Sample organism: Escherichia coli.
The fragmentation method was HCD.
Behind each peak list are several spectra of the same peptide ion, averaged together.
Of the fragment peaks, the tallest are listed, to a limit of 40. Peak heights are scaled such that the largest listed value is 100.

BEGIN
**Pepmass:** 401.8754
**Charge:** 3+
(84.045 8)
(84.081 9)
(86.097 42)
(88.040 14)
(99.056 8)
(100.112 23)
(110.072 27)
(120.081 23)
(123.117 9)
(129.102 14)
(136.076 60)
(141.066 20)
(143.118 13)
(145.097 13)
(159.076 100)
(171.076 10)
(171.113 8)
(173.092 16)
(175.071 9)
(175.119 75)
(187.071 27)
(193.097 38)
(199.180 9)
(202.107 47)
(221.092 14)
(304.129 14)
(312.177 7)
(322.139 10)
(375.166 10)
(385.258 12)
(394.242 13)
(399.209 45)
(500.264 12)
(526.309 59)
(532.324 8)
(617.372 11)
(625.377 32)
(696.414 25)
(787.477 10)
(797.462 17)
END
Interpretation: DAGYTAVI[+14.0157]SHR
P(correct): 99%
PTMs: methylation on I8
Explained peaks:
86.097 → imm. L/I
88.040 → a1
110.072 → imm. H
136.076 → imm. Y
143.118 → AV-CO internal
145.097 → TA-CO internal
159.076 → a2
171.113 → AV internal
173.092 → TA internal
175.119 → y1
187.071 → b2
193.097 → GY-CO internal
221.092 → GY internal
304.129 → GYT-H2O internal
312.177 → y2
322.139 → GYT internal
399.209 → y3
526.309 → y4
625.377 → y5
696.414 → y6
797.462 → y7